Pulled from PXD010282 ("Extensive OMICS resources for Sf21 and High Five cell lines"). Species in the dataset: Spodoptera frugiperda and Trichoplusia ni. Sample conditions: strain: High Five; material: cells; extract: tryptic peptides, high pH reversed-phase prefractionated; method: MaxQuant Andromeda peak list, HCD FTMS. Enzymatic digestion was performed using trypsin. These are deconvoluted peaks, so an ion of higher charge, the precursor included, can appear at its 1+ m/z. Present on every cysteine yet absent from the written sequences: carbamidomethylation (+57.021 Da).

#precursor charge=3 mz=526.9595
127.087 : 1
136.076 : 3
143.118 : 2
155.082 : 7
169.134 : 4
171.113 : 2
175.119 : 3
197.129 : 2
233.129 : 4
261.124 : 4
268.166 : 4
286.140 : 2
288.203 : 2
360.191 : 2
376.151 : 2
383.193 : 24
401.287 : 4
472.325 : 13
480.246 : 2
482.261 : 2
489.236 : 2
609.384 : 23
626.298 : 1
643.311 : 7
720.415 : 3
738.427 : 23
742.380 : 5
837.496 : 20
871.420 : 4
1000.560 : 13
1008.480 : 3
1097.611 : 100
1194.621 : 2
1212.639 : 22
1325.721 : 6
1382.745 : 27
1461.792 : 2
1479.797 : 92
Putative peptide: VPGLDPYVEHALLR
Chance of being right: 99%
PTMs: none
Elemental formula: C73H115N19O20
Calculated mass: 1577.8566 Da
Error: +0.1 ppm
Share of listed intensity explained: 98%
Cleavages seen: 13 of 13
Protein: LOW QUALITY PROTEIN: nuclear pore complex protein Nup205 (LOC113493667, A0A7E5VGK5)
Location: 721-734
Taxon: Trichoplusia ni
Observed mass: 1577.857 Da
Stretches of unproven order: none
Annotation: y1 at 175.119, y2 at 288.203, y3 at 401.287, y4 at 472.325, y5 at 609.384, y6 at 738.427, y7 at 837.496, y8 at 1000.560, y9 at 1097.611, y10 at 1212.639, y11 at 1325.721, y12 at 1382.745, y13 at 1479.797, b2 at 197.129, b5 at 482.261, b7 at 742.380, y6-H2O at 720.415, y10-H2O at 1194.621, y13-H2O at 1461.792, a2 at 169.134, internal PG-CO at 127.087, internal GL-CO at 143.118, internal PG at 155.082, internal GL at 171.113, internal PY-CO at 233.129, internal PY at 261.124, internal PGL at 268.166, internal GLD at 286.140, internal PYV at 360.191, internal DPY at 376.151, internal PGLD at 383.193, internal PGLDP at 480.246, internal LDPY at 489.236, internal PYVEH at 626.298, internal PGLDPY at 643.311, imm. Y at 136.076